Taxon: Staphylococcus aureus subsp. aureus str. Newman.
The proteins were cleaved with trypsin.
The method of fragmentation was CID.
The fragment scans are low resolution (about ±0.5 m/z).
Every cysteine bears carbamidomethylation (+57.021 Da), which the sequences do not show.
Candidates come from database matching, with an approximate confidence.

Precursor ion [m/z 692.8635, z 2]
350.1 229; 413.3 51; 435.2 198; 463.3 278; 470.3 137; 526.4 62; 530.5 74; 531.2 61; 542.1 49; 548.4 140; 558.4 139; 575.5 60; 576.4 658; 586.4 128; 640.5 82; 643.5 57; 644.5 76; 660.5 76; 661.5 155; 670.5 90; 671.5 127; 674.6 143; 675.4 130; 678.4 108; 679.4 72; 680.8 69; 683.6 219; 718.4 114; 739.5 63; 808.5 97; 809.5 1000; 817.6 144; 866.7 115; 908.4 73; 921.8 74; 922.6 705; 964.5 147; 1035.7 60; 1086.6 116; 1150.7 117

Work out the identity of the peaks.
  809.5 y8
  922.6 y9
  576.4 b5
  463.3 b4
  350.1 b3
  435.2 a4
  548.4 a5
  558.4 b5-H2O
  470.3 y5
  1150.7 y11
  678.4 y7-H2O
  1035.7 y10
  413.3 y4

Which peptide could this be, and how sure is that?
{"YADIIIPEGGSNK[+8.0142]": 0.99}

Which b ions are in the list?
b3, b4 and b5.

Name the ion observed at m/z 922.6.
Peak m/z 922.6 -> y9: the last 9 residues (IIPEGGSNK), charge 1+.